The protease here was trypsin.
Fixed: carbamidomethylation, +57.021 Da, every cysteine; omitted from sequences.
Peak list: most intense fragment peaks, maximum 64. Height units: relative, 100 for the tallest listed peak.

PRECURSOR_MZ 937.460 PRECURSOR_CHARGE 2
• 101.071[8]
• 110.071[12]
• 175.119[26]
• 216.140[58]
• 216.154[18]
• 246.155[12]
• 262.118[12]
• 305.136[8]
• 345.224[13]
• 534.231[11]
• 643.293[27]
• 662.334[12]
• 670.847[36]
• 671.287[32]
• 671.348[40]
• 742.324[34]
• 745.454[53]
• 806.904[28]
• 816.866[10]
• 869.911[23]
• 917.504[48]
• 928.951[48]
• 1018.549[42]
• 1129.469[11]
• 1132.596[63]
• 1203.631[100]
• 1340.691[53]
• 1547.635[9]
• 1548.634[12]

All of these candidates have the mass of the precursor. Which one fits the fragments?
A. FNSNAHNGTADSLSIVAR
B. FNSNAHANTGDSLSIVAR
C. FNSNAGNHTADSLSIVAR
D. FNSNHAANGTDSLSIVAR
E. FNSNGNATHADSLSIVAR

Answer: B
b and y ions matched in the spectrum: 12 for A, 16 for B, 10 for C, 12 for D and 7 for E.

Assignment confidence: confident, 99%
Peak labels: imm H = 110.071; y1 = 175.119; y2 = 246.155; b2 = 262.118; y3 = 345.224; b5 = 534.231; a6 = 643.293; y13-NH3^2+ = 662.334; y13^2+ = 670.847; b6 = 671.287; y13^2+ M+1 = 671.348; b7 = 742.324; y7 = 745.454; y16^2+ = 806.904; y9 = 917.504; precursor-NH3^2+ = 928.951; y10 = 1018.549; b11 = 1129.469; y11 = 1132.596; y12 = 1203.631; y13 = 1340.691